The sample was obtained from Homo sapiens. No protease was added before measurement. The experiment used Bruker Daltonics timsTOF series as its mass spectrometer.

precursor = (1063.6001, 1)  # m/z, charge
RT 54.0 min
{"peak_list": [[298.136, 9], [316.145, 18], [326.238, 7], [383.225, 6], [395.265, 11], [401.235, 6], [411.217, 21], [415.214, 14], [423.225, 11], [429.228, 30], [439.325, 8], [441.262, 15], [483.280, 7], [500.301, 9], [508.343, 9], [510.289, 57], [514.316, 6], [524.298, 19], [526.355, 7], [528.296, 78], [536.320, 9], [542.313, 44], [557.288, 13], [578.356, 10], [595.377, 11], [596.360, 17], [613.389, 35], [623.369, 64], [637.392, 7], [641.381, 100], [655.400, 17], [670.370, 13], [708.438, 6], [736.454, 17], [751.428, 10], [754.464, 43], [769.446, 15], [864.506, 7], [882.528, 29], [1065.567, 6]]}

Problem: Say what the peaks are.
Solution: 423.225 [y3] | 536.320 [y4] | 326.238 [b3] | 441.262 [b4] | 528.296 [b5] | 641.381 [b6] | 754.464 [b7] | 882.528 [b8] | 510.289 [b5-H2O] | 623.369 [b6-H2O] | 736.454 [b7-H2O] | 864.506 [b8-H2O] | 500.301 [a5] | 613.389 [a6] | 298.136 [internal IDS-H2O] | 316.145 [internal IDS] | 415.214 [internal VIDS] | 429.228 [internal IDSL]

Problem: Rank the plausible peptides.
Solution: LVIDSLLQY - very strong

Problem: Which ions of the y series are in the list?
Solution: y3 and y4.

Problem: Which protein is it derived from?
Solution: Mesoderm-specific transcript homolog protein (MEST, Q5EB52), residues 246 to 254.

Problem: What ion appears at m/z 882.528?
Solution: The ion observed at m/z 882.528 is b8. It represents the first 8 residues (LVIDSLLQ), charge 1+.